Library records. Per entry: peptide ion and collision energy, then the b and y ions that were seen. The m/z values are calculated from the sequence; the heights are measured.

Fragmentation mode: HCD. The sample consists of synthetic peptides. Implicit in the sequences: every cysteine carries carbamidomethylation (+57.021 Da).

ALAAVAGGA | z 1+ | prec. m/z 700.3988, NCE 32
147.08 5 y(2)
185.13 17 b(2)
204.10 9 y(3)
256.17 71 b(3)
275.14 14 y(4)
327.20 100 b(4)
374.20 9 y(5)
426.27 39 b(5)
445.24 4 y(6)
497.31 8 b(6)
516.28 2 y(7)
554.33 3 b(7)
611.35 2 b(8)

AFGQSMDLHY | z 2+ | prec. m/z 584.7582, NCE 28
182.08 5 y(1)
219.11 84 b(2)
276.13 17 b(3)
319.14 46 y(2)
404.19 9 b(4)
432.22 22 y(3)
447.19 9 y(7)++
475.71 3 y(8)++
491.22 3 b(5)
494.22 2 b(9)++
547.25 16 y(4)
549.24 18 y(9)++
678.29 16 y(5)
737.29 1 b(7)
765.32 60 y(6)
893.38 8 y(7)
950.40 100 y(8)
1097.47 2 y(9)

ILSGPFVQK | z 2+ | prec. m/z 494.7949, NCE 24
147.11 2 y(1)
227.18 30 b(2)
275.17 2 y(2)
314.21 3 b(3)
381.71 2 y(7)++
438.25 3 y(8)++
618.36 5 y(5)
675.38 8 y(6)
762.41 100 y(7)
875.50 12 y(8)

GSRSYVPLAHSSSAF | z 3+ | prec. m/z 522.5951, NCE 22
166.09 76 y(1)
237.12 6 y(2)
325.67 5 b(6)++
374.19 5 b(7)++
430.73 2 b(8)++
458.73 29 y(9)++
534.78 3 b(10)++
551.26 4 b(5)
578.30 3 b(11)++
621.81 7 b(12)++
650.33 22 b(6)
665.33 23 b(13)++
700.85 100 b(14)++
706.32 2 y(7)
819.40 2 y(8)
916.45 14 y(9)

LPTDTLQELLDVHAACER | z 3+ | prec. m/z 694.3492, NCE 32
175.12 24 y(1)
211.14 24 b(2)
312.19 2 b(3)
372.17 62 y(6)++
421.70 54 y(7)++
427.22 10 b(4)
464.19 11 y(3)
479.21 11 y(8)++
528.27 18 b(5)
535.23 45 y(4)
535.76 26 y(9)++
592.30 16 y(10)++
606.27 100 y(5)
656.82 16 y(11)++
720.85 32 y(12)++
743.33 89 y(6)
769.41 10 b(7)
777.39 30 y(13)++
827.91 26 y(14)++
842.39 39 y(7)
885.43 45 y(15)++
898.45 22 b(8)
935.95 63 y(16)++
957.42 72 y(8)
984.48 22 y(17)++
1011.54 12 b(9)
1070.50 48 y(9)
1183.59 22 y(10)
1239.65 11 b(11)
1312.63 21 y(11)
1440.69 13 y(12)

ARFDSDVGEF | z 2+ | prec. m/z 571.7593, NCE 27
166.09 99 y(1)
228.15 2 b(2)
295.13 4 y(2)
346.65 3 b(6)++
352.15 6 y(3)
396.19 3 b(7)++
424.70 6 b(8)++
451.22 2 y(4)
489.22 4 b(9)++
490.24 7 b(4)
577.27 3 b(5)
692.30 74 b(6)
791.37 67 b(7)
848.39 73 b(8)
977.43 100 b(9)

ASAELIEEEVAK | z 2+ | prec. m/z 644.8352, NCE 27
147.11 7 y(1)
159.08 16 b(2)
218.15 11 y(2)
230.11 8 b(3)
317.22 6 y(3)
359.16 28 b(4)
409.22 2 y(7)++
446.26 8 y(4)
465.76 5 y(8)++
472.24 24 b(5)
530.28 2 y(9)++
565.80 4 y(10)++
575.30 17 y(5)
585.32 7 b(6)
704.35 72 y(6)
714.37 2 b(7)
817.43 100 y(7)
843.41 1 b(8)
930.51 60 y(8)
972.45 2 b(9)
1059.56 26 y(9)
1130.59 17 y(10)
1217.63 3 y(11)

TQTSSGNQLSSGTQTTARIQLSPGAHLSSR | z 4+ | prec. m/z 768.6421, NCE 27
175.12 3 y(1)
230.11 79 b(2)
300.17 3 y(5)++
331.16 18 b(3)
349.18 4 y(3)
412.72 27 y(8)++
456.24 6 y(9)++
462.27 4 y(4)
562.25 3 b(6)
565.65 3 y(16)+++
576.81 3 y(11)++
599.33 4 y(5)
608.33 6 y(17)+++
642.02 5 y(18)+++
661.02 6 y(19)+++
690.03 15 y(20)+++
719.05 29 y(21)+++
727.38 4 y(7)
746.92 6 y(14)++
756.74 13 y(22)+++
797.44 14 y(15)++
799.43 4 y(23)+++
804.35 15 b(8)
824.44 29 y(8)
847.97 23 y(16)++
856.45 13 y(25)+++
885.46 19 y(26)+++
908.46 5 b(27)+++
911.47 12 y(9)
912.00 15 y(17)++
914.47 19 y(27)+++
917.43 6 b(9)
948.15 51 y(28)+++
960.47 4 b(19)++
962.52 10 y(18)++
991.03 31 y(19)++
1024.55 5 y(10)
1034.55 40 y(20)++
1078.06 100 y(21)++
1134.61 27 y(22)++
1152.61 3 y(11)
1198.64 4 y(23)++

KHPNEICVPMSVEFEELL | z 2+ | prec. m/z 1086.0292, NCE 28
132.10 4 y(1)
245.19 9 y(2)
266.16 14 b(2)
374.23 3 y(3)
477.26 1 b(4)
503.27 3 y(4)
603.79 2 b(10)++
606.30 6 b(5)
647.31 6 b(11)++
650.34 4 y(5)
696.84 7 b(12)++
719.38 13 b(6)
761.36 39 b(13)++
779.38 2 y(6)
834.90 29 b(14)++
879.41 12 b(7)
899.42 53 b(15)++
963.94 100 b(16)++
978.48 82 b(8)
1020.48 54 b(17)++
1075.54 2 b(9)
1193.58 21 y(10)
1206.58 9 b(10)
1292.64 2 y(11)
1293.61 3 b(11)
1392.68 8 b(12)
1521.72 3 b(13)